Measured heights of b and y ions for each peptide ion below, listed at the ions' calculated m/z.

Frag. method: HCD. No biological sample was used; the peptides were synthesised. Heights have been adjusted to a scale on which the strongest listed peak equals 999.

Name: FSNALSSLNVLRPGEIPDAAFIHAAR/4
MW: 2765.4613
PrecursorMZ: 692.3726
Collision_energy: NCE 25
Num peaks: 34
175.12 34 y1+
235.11 146 b2+
317.19 35 y3+
349.15 140 b3+
357.71 49 y6++
420.19 302 b4+
428.74 61 y8++
454.25 93 y4+
533.27 154 b5+
534.78 399 y10++
540.96 36 y15+++
567.34 58 y5+
611.68 30 y17+++
649.69 92 y18+++
651.86 67 b12++
684.36 79 y13++
687.38 150 y19+++
700.39 43 b13++
714.40 71 y6+
716.40 290 y20+++
732.88 196 y14++
745.41 999 y21+++
783.10 433 y22+++
785.44 59 y7+
806.78 152 y23+++
810.93 52 y15++
844.79 98 y24+++
856.48 100 y8+
867.48 112 y16++
917.01 57 y17++
974.03 76 y18++
1030.57 42 y19++
1068.56 128 y10+
1117.61 86 y21++

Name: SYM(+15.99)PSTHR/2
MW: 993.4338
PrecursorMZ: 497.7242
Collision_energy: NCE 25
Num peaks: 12
175.12 41 y1+
251.10 127 b2+
299.16 32 y5++
312.18 8 y2+
372.68 455 y6++
398.14 131 b3+
413.23 20 y3+
454.21 58 y7++
500.26 32 y4+
597.31 999 y5+
744.35 203 y6+
820.33 4 b7+

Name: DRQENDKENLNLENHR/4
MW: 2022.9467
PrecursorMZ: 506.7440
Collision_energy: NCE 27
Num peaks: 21
175.12 426 y1+
213.61 99 y3++
278.14 58 y4++
312.18 158 y2+
334.68 267 y5++
391.70 111 y6++
400.19 150 b3+
426.22 953 y3+
505.26 71 y8++
508.23 77 b8++
529.24 177 b4+
555.26 990 y4+
565.25 999 b9++
569.78 208 y9++
621.79 679 b10++
643.28 79 b5+
668.35 379 y5+
678.81 631 b11++
735.35 136 b12++
758.31 206 b6+
782.39 138 y6+

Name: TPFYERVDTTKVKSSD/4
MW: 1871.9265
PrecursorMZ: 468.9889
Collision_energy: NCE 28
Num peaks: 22
134.04 201 y1+
199.11 79 b2+
221.08 24 y2+
268.14 18 y5++
332.19 22 y6++
346.18 18 b3+
382.71 29 y7++
433.23 159 y8++
436.20 46 y4+
455.57 12 y12+++
504.74 55 b8++
509.93 148 y13+++
535.27 123 y5+
555.27 35 b9++
558.95 666 y14+++
580.64 24 b15+++
591.30 999 y15+++
618.33 29 y11++
663.37 32 y6+
682.85 56 y12++
764.39 145 y13++
837.92 80 y14++

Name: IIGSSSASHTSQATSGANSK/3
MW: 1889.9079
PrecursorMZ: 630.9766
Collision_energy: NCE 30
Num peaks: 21
147.11 37 y1+
227.18 173 b2+
234.14 28 y2+
284.20 31 b3+
348.19 32 y3+
476.25 28 y5+
563.28 38 y6+
594.78 36 y12++
638.30 31 y13++
664.33 39 y7+
717.33 39 y15++
735.36 43 y8+
760.85 83 y16++
804.37 89 y17++
832.88 999 y18++
863.42 31 y9+
889.42 163 y19++
950.45 46 y10+
1051.50 45 y11+
1188.56 19 y12+
1275.59 17 y13+

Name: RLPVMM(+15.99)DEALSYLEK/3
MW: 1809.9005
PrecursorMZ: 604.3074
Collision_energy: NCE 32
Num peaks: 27
147.11 184 y1+
270.19 337 b2+
276.16 202 y2+
299.18 26 b5++
367.25 26 b3+
372.70 117 b6++
376.71 16 y6++
389.24 217 y3+
430.21 48 b7++
466.31 968 b4+
494.73 59 b8++
530.25 45 b9++
552.30 206 y4+
586.79 18 b10++
597.35 999 b5+
607.78 20 y10++
630.31 11 b11++
639.33 577 y5+
744.39 160 b6+
752.42 419 y6+
823.46 528 y7+
859.42 231 b7+
952.50 99 y8+
988.46 144 b8+
1059.50 147 b9+
1067.53 194 y9+
1214.56 29 y10+

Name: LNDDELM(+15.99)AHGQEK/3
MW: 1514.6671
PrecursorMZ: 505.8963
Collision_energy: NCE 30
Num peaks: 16
147.11 170 y1+
228.13 253 b2+
276.16 45 y2+
343.16 61 b3+
404.21 49 y3+
408.69 83 y7++
461.24 234 y4+
465.23 219 y8++
529.75 212 y9++
587.26 261 y10++
598.29 125 y5+
644.78 850 y11++
669.33 223 y6+
701.80 999 y12++
816.37 122 y7+
929.45 72 y8+

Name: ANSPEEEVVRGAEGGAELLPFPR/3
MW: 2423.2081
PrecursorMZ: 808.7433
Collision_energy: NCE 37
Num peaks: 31
175.12 91 y1+
186.09 605 b2+
258.65 74 y4++
272.17 251 y2+
273.12 201 b3+
315.19 14 y5++
419.24 62 y3+
516.29 999 y4+
629.38 309 y5+
735.40 137 y14++
742.46 327 y6+
784.93 196 y15++
834.47 239 y16++
871.50 152 y7+
898.99 407 y17++
942.54 64 y8+
963.51 683 y18++
999.56 68 y9+
1028.03 460 y19++
1056.58 239 y10+
1076.56 935 y20++
1111.54 59 b10+
1120.07 312 y21++
1125.56 20 b22++
1168.56 55 b11+
1177.09 15 y22++
1185.63 111 y11+
1239.60 15 b12+
1256.66 24 y12+
1313.68 150 y13+
1368.64 22 b13+

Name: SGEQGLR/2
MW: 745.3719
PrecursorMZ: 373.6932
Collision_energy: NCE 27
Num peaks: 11
145.06 464 b2+
175.12 300 y1+
237.15 64 y4++
274.10 169 b3+
288.20 79 y2+
301.67 12 y5++
345.22 857 y3+
402.16 24 b4+
473.28 999 y4+
602.33 490 y5+
659.35 443 y6+

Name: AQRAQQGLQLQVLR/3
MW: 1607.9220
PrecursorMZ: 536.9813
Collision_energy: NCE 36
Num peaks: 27
175.12 308 y1+
200.10 94 b2+
214.12 8 b4++
278.15 73 b5++
288.20 194 y2+
342.18 32 b6++
356.20 159 b3+
370.69 99 b7++
387.27 307 y3+
427.24 129 b8++
427.24 129 b4+
491.26 14 b9++
515.33 692 y4+
547.81 24 b10++
555.30 304 b5+
628.41 994 y5+
683.36 189 b6+
705.42 90 y12++
740.38 755 b7+
756.47 999 y6+
769.45 33 y13++
853.46 323 b8+
869.56 100 y7+
926.58 200 y8+
981.52 147 b9+
1054.64 32 y9+
1094.61 11 b10+

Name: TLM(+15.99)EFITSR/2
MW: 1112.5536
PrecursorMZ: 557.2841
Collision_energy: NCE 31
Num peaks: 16
175.12 75 y1+
215.14 333 b2+
262.15 95 y2+
312.18 5 y5++
362.17 79 b3+
363.20 421 y3+
450.22 311 y7++
476.28 490 y4+
491.22 51 b4+
506.76 91 y8++
623.35 653 y5+
638.29 34 b5+
751.37 5 b6+
752.39 923 y6+
899.43 999 y7+
1012.51 20 y8+

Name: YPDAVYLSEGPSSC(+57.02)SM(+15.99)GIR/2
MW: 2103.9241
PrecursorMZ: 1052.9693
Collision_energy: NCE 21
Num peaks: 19
175.12 201 y1+
345.22 73 y3+
376.15 93 b3+
447.19 197 b4+
546.26 713 b5+
709.32 432 b6+
822.40 538 b7+
826.35 128 y7+
909.44 145 b8+
971.44 173 y18++
1010.44 586 y9+
1038.48 455 b9+
1067.46 949 y10+
1095.50 296 b10+
1196.50 369 y11+
1283.54 999 y12+
1366.62 102 b13+
1396.62 423 y13+
1559.68 730 y14+

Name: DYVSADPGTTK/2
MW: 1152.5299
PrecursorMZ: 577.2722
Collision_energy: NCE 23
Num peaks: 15
248.16 15 y2+
279.10 751 b2+
378.17 214 b3+
388.69 4 y8++
438.23 146 y9++
465.20 54 b4+
503.28 292 y5+
519.76 14 y10++
536.24 10 b5+
618.31 114 y6+
651.26 17 b6+
689.35 164 y7+
776.38 999 y8+
875.45 467 y9+
906.38 3 b9+